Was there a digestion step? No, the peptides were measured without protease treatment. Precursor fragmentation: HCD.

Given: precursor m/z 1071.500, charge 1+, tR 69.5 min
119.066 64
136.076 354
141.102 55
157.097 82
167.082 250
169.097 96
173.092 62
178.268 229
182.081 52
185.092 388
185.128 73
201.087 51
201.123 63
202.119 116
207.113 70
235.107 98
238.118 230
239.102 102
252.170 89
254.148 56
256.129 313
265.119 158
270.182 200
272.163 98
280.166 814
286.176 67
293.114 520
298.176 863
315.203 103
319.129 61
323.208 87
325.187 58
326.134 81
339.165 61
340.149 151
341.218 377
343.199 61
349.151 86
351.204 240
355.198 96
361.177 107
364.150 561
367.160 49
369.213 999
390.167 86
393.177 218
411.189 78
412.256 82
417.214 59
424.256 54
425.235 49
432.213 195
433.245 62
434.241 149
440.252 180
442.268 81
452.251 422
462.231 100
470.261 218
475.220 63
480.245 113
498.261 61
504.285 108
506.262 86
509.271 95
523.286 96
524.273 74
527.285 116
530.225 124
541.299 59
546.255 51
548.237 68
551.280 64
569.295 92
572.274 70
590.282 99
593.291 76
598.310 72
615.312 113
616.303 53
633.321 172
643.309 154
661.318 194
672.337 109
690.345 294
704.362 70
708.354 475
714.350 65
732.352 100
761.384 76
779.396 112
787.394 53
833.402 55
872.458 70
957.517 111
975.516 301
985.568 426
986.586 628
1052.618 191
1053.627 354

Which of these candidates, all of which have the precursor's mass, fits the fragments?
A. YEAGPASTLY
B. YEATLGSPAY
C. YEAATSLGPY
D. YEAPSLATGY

Select D (YEAPSLATGY). The b and y ion matches total 5 for A, 5 for B, 5 for C and 13 for D.

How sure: 0.99
Assignments:
136.08: imm. Y
182.08: y1+
238.12: internal APS-H2O
239.10: y2+
256.13: internal APS
265.12: a2+
280.17: internal PSL-H2O
286.18: internal LAT
293.11: b2+
298.18: internal PSL
340.15: y3+
343.20: internal LATG
364.15: b3+
369.21: internal APSL
393.18: y4-H2O+
411.19: y4+
470.26: internal PSLAT
506.26: y5-H2O+
524.27: y5+
527.29: internal PSLATG
530.23: b5-H2O+
548.24: b5+
593.29: y6-H2O+
633.32: a6+
643.31: b6-H2O+
661.32: b6+
690.35: y7-H2O+
704.36: a7+
708.35: y7+
714.35: b7-H2O+
732.35: b7+
761.38: y8-H2O+
779.40: y8+
833.40: b8+